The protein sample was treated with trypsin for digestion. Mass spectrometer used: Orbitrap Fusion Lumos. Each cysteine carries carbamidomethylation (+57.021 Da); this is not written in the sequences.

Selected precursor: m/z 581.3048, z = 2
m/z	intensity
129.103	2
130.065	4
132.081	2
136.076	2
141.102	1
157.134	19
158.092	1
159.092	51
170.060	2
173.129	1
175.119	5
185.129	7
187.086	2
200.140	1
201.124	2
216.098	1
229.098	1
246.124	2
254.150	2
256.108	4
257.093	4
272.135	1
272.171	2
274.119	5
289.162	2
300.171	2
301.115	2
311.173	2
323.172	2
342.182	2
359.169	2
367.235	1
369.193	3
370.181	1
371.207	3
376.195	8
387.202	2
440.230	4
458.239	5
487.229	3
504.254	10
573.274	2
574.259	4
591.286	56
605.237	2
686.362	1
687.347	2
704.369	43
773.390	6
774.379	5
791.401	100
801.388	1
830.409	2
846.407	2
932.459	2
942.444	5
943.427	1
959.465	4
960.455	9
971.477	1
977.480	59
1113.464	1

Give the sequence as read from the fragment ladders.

The 2+ precursor at m/z 581.3048 corresponds to a neutral mass of 1160.595 Da.

The y ladder begins at 19.018 (water plus a proton) and is read from the C-terminus:
y1 175.119: +156.101 = R
y2 289.162: +114.043 = N
y3 376.195: +87.033 = S
y4 504.254: +128.059 = Q
y5 591.286: +87.032 = S
y6 704.369: +113.083 = L/I
y7 791.401: +87.032 = S
y8 977.480: +186.079 = W
Delta (MH+ - last y): 184.12 = maybe A + L/I; order not shown

b series, reading in from the N-terminus, initial value a proton (1.007):
b2 185.129: +184.122 = maybe A + L/I; order not shown
b3 371.207: +186.078 = W
b4 458.239: +87.032 = S

Combined: <gap 184.122>WSLSQSNR. These steps give only the mass of each gap. L stands for leucine or isoleucine, which have the same mass.

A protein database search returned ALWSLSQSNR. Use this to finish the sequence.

184.122: AL, 184.121 by calculation
The whole peptide comes to 1160.594 Da, against 1160.595 measured.

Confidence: 99%
Peak assignments:
y7 791.401
y8 977.480
y5 591.286
W immonium 159.092
y6 704.369
a2 157.134
y4 504.254
y8-NH3 960.455
y3 376.195
b2 185.129
y7-H2O 773.390
y1 175.119
y7-NH3 774.379
WS internal 274.119
b4 458.239
y5-NH3 574.259
b4-H2O 440.230
WS-H2O internal 256.108
y8-H2O 959.465
b3 371.207
y4-NH3 487.229
y7-H2O++ 387.202
y2 289.162
y6-NH3 687.347
SL internal 201.124
y5-H2O 573.274
WS-CO internal 246.124
LW internal 300.171
y3-NH3 359.169
y6-H2O 686.362
SL-CO internal 173.129
SQ internal 216.098
y2-NH3 272.135
y1-NH3 158.092